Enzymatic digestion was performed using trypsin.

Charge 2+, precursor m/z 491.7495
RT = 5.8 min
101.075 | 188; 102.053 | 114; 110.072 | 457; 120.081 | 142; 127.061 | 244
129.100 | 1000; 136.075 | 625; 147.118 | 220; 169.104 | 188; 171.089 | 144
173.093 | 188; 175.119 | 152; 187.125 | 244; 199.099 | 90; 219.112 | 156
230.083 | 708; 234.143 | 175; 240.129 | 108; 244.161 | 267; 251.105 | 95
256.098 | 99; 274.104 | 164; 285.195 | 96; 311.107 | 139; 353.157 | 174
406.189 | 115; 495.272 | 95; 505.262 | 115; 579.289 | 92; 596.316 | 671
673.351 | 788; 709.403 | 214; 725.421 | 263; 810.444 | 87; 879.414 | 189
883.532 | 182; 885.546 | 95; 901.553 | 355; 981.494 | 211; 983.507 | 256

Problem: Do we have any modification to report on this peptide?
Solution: Modifications to report: none.

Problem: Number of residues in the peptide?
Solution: 9 residues in total.

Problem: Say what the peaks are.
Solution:
| m/z | ion |
|---|---|
| 110.072 | immonium H |
| 244.161 | y2 |
| 256.098 | b3-H2O |
| 274.104 | b3 |
| 353.157 | internal TNH |
| 495.272 | y4 |
| 579.289 | y5-NH3 |
| 596.316 | y5 |
| 709.403 | y6 |
| 810.444 | y7 |

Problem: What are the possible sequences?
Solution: GDTITNHPK [99%]

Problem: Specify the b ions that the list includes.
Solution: b3.

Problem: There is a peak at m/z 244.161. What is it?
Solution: It is y2 at m/z 244.161: the last 2 residues (PK), charge 1+.

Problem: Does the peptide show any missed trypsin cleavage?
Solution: Count: 0.

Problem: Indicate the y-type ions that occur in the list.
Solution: y2, y4, y5, y6 and y7.